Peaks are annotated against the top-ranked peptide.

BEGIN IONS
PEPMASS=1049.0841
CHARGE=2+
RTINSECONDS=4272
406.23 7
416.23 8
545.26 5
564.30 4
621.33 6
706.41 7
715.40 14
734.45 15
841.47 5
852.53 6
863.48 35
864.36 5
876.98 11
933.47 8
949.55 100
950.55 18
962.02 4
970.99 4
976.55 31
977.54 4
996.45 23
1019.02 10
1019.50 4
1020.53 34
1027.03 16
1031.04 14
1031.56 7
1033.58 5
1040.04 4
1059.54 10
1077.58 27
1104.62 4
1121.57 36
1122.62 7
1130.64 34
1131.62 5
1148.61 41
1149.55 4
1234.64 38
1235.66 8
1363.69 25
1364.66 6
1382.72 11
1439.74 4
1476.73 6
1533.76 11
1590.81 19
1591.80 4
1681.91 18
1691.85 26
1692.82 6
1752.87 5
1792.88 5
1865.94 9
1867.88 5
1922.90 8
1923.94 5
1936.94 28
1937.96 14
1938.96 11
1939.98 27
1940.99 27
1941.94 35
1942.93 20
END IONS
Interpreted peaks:
416.23  y4
545.26  y5 +E
715.40  y7 +GL
852.53  y8 +H
949.55  y9 +P
1020.53  y10 +A
1121.57  y11 +T
1234.64  y12 +L
1363.69  y13 +E
1476.73  y14 +L
1533.76  y15 +G
1590.81  y16 +G
1691.85  y17 +T
406.23  b1 +[TMTpro]-T
564.30  b3 +TG
621.33  b4 +G
734.45  b5 +L
863.48  b6 +E
976.55  b7 +L
1077.58  b8 +T
1148.61  b9 +A
1382.72  b11 +PH
1439.74  b12 +G
1681.91  b14 +LE
841.47  b14²⁺
1752.87  b15 +A
876.98  b15²⁺
1865.94  b16 +I
933.47  b16²⁺
1922.90  b17 +G
962.02  b17²⁺
1104.62  y11-NH3
1059.54  b8-H2O
1130.64  b9-H2O
706.41  a5
1040.04  precursor-H2O²⁺
864.36  b6 M+1
950.55  y9 M+1
977.54  b7 M+1
1122.62  y11 M+1
1149.55  b9 M+1
1235.66  y12 M+1
1591.80  y16 M+1
1692.82  y17 M+1
1923.94  b17 M+1
Match: [TMTpro]-TTGGLELTAPHGLEAIGR (confident)
Chemical formula: C85[13C]7H154N24[15N]2O29
Precursor mass error: -0.7 ppm
Share of listed intensity explained: 72%
Cleavages seen: 17 of 17
Precursor neutral mass: 2096.154 Da
Residues whose order the peaks leave open: none

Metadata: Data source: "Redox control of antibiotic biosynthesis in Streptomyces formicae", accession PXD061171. Organism: Streptomyces formicae. Recorded for this sample: material: whole-cell biomass; medium: SFM agar; time: 5 days growth. Protease for the digest: trypsin. The peptide ions were fragmented by CID; the mass spectrometer was Orbitrap Eclipse. Low-resolution MS/MS; allow 0.5 m/z on fragment masses.